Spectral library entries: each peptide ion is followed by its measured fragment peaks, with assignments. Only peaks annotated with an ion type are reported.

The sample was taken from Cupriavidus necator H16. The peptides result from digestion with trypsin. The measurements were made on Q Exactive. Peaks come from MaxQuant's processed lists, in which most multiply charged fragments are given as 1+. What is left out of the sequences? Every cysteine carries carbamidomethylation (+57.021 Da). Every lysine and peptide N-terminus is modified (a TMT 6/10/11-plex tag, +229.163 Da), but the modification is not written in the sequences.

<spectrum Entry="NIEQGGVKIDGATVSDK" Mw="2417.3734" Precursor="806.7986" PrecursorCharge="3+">
<mz>101.072 230.172 344.215 376.278 429.306 457.300 578.340 586.342 677.406 699.427 714.400 778.454 906.513 927.514 1021.539 1256.778 1284.771 1491.882 1512.885 1640.944 1704.998 1841.058 1962.096 2043.120 2418.386</mz>
<I>47 328 79 176 31 41 39 45 22 29 21 22 108 23 21 21 63 22 201 27 31 31 27 55 1000</I>
<ion>"imm. Q" "whole tag" "b1" "y1" "a2" "b2" "y3" "b3" "y4" "b9++" "b4" "y5" "y7" "b7" "y8" "a8" "b8" "y10" "b10" "b12" "y13" "b14" "y15" "b16" "parent"</ion>
</spectrum>
Posterior probability: 99%

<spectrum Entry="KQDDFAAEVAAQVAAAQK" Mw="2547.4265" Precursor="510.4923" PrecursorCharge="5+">
<mz>101.072 102.056 115.087 120.082 143.082 171.114 200.104 201.088 230.171 242.151 244.158 271.141 299.172 370.210 376.277 487.309 504.336 558.346 575.373 646.410 717.448 816.515 830.516 945.544 1064.617 1092.612 1135.655 1163.649 1206.693 1234.686 1335.735 1363.728 1462.797 1533.835 1604.871</mz>
<I>133 115 50 136 90 56 114 41 193 36 57 75 47 54 479 114 264 34 189 184 172 52 134 681 75 415 170 663 53 537 93 1000 328 278 80</I>
<ion>"imm. Q" "imm. E" "int(AA-CO)" "imm. F" "int(AA)" "int(VA)" "int(AQ)" "int(AE)" "whole tag" "int(VAA)" "y2-NH3++" "int(AAQ)" "int(AQV)" "int(VAAQ)" "y1" "y2-NH3" "y2" "y3-NH3" "y3" "y4" "y5" "y6" "b3" "b4" "a5" "b5" "a6" "b6" "a7" "b7" "a8" "b8" "b9" "b10" "b11"</ion>
</spectrum>
Posterior probability: 99%

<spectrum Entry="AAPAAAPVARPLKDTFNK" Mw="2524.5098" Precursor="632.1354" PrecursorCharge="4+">
<mz>120.082 230.171 240.135 273.214 301.209 344.251 372.246 376.277 540.338 611.374 679.403 682.411 738.436 1105.661 1263.264 1420.860 1630.972 1788.095 1827.095 1844.120 1915.155 1986.193 2150.246 2154.285 2225.321</mz>
<I>95 466 64 46 99 34 124 165 83 100 77 103 106 208 1000 146 91 183 67 237 56 40 45 311 96</I>
<ion>"imm. F" "whole tag" "int(APA)" "a1" "b1" "a2" "b2" "y1" "b4" "b5" "b16+++" "b6" "y4" "b10" "parent++" "y8" "y10-NH3" "b14" "y12-NH3" "y12" "y13" "y14" "b17" "y16" "y17"</ion>
</spectrum>
Posterior probability: 99%

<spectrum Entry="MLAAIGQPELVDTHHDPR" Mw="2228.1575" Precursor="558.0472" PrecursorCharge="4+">
<mz>101.072 102.056 110.072 112.088 143.119 158.093 171.114 175.120 186.088 199.109 227.104 230.172 253.094 254.162 255.146 272.173 333.218 340.189 361.212 390.154 446.303 474.297 491.201 517.339 545.334 588.377 616.371 729.454 762.365 786.475 877.393 914.535 976.461 1315.639</mz>
<I>50 28 69 22 24 27 16 214 47 70 127 129 37 31 52 1000 21 55 70 29 19 109 44 20 280 33 564 69 28 57 29 16 25 22</I>
<ion>"imm. Q" "imm. E" "imm. H" "imm. R-NH3" "int(IG-CO)" "y1-NH3" "int(IG)" "y1" "int(GQ)" "int(PE-CO)" "int(PE)" "whole tag" "int(HD)" "y2-H2O" "y2-NH3" "y2" "a1" "int(PEL)" "b1" "int(HHD)" "a2" "b2" "int(DTHH)" "a3" "b3" "a4" "b4" "b5" "y6" "b6" "y7" "b7" "y8" "y11"</ion>
</spectrum>
Posterior probability: 99%